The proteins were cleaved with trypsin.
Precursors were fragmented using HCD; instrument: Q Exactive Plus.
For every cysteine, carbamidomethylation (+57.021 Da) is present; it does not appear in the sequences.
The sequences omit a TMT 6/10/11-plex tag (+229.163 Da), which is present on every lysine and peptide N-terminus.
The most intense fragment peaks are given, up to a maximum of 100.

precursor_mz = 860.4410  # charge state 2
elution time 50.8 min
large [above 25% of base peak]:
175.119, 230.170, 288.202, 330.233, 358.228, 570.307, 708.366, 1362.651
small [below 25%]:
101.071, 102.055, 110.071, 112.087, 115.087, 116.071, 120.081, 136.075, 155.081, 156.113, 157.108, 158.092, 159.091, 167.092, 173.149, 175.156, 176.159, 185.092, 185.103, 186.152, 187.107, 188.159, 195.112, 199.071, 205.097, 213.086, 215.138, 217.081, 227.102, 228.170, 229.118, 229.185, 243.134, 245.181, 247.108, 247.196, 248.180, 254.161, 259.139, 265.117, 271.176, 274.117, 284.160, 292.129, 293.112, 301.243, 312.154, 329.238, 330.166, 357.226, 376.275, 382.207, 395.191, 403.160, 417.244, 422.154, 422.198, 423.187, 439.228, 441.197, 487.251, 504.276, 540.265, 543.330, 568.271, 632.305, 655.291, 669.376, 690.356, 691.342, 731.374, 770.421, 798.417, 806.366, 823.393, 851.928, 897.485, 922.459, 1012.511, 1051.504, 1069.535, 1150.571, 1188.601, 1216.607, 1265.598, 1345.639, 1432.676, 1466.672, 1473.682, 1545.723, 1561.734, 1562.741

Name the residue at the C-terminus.
R, that is, arginine.

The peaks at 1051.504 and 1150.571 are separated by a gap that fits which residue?
Observed 99.067, residue mass 99.068, matched to valine (V).

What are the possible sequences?
1. QPDVEVDGFSELR, near certain

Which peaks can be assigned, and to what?
101.071 = imm(Q), 102.055 = imm(E), 112.087 = imm(R-NH3), 120.081 = imm(F), 157.108 = y1-H2O, 158.092 = y1-NH3, 175.119 = y1, 185.092 = internal-PD-CO, 199.071 = internal-SE-H2O, 205.097 = internal-GF, 213.086 = internal-PD, 215.138 = internal-EL-CO, 217.081 = internal-SE, 229.118 = internal-VE, 230.170 = whole tag, 243.134 = internal-EL, 271.176 = y2-NH3, 274.117 = internal-GFS-H2O, 288.202 = y2, 292.129 = internal-GFS, 312.154 = internal-PDV, 330.166 = internal-SEL, 330.233 = a1, 358.228 = b1, 417.244 = y3, 441.197 = internal-PDVE, 487.251 = y4-NH3, 504.276 = y4, 540.265 = internal-PDVEV, 570.307 = b3, 655.291 = internal-PDVEVD, 669.376 = b4, 690.356 = y6-H2O, 691.342 = y6-NH3, 708.366 = y6, 770.421 = a5, 798.417 = b5, 806.366 = y7-NH3, 823.393 = y7, 851.928 = prec-NH3 2+, 897.485 = b6, 922.459 = y8, 1012.511 = b7, 1051.504 = y9, 1069.535 = b8, 1150.571 = y10, 1188.601 = a9, 1216.607 = b9, 1265.598 = y11, 1362.651 = y12, 1432.676 = b11

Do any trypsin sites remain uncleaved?
None.

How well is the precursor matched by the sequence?
theoretical_mz=860.4412; error=-0.2 ppm.

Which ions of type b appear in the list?
b1, b3, b4, b5, b6, b7, b8, b9 and b11.